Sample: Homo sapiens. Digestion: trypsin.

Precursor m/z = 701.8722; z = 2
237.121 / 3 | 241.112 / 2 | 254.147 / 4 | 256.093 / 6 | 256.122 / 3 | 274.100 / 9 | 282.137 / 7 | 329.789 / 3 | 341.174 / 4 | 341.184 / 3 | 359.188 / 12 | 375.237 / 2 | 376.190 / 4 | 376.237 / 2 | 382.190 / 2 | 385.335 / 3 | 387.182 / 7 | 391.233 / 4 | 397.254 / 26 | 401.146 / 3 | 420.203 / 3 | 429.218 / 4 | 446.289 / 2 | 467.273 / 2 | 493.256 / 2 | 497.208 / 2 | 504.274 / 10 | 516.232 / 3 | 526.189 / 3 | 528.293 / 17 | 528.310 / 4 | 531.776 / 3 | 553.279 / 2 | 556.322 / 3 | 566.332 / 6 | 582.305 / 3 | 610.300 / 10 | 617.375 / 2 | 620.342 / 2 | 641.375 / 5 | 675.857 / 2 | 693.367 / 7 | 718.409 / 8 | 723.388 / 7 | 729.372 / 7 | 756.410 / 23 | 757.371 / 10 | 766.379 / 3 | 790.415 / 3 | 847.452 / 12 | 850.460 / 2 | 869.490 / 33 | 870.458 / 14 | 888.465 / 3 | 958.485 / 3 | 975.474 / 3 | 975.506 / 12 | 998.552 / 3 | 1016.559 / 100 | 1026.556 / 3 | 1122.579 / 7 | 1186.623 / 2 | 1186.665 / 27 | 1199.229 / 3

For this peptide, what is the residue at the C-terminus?
K (lysine).

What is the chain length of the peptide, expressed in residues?
12 residues in total.

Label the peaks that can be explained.
397.254 y3 +HLK | 528.293 y4 +M | 641.375 y5 +L | 756.410 y6 +D | 869.490 y7 +L | 1016.559 y8 +F | 1186.665 y10 +GI | 274.100 b3 +DTG | 387.182 b4 +I | 998.552 y8-H2O | 556.322 y9-H2O^2 | 256.093 b3-H2O | 359.188 a4 | 693.367 precursor-NH3^2 | 382.190 int. LMH

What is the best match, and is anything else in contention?
DTGIFLDLMHLK [near certain]

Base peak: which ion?
For m/z 1016.559, the assignment is y8: the last 8 residues (FLDLMHLK), charge 1+.